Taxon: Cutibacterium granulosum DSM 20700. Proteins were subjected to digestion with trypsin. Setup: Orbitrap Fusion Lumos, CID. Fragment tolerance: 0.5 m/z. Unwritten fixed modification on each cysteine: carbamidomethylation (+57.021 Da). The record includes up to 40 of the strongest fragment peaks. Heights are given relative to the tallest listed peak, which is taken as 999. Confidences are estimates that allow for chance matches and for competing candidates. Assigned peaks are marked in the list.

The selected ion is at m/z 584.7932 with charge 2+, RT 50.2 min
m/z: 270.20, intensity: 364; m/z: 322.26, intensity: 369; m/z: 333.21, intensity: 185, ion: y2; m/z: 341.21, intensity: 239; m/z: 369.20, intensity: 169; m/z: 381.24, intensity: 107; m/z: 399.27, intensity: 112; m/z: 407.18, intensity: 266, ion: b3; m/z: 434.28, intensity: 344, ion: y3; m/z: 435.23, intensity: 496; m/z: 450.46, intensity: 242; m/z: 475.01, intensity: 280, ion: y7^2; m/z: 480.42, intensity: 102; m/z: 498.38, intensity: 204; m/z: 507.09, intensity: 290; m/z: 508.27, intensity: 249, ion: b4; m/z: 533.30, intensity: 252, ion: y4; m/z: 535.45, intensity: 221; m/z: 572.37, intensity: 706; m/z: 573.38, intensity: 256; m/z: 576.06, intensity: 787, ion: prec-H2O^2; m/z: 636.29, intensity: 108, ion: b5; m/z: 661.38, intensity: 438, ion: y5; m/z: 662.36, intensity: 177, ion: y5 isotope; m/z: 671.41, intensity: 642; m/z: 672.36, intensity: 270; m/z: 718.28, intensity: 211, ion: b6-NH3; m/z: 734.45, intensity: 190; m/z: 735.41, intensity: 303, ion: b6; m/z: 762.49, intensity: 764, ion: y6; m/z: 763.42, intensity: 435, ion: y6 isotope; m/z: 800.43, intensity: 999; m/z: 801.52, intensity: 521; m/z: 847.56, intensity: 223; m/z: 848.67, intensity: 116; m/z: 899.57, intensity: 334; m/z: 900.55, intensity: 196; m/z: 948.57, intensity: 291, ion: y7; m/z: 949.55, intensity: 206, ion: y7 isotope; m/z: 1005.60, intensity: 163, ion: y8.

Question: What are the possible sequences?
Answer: YGWTQVTWK (confidence 99%)

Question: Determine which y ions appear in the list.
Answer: y2, y3, y4, y5, y6, y7 and y8.

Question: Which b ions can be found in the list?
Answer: b3, b4, b5 and b6.

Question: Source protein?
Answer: SH3b domain-containing protein (L860_00780, A0A9X5R1I5), residues 75 to 83 (shared; other genes: 1).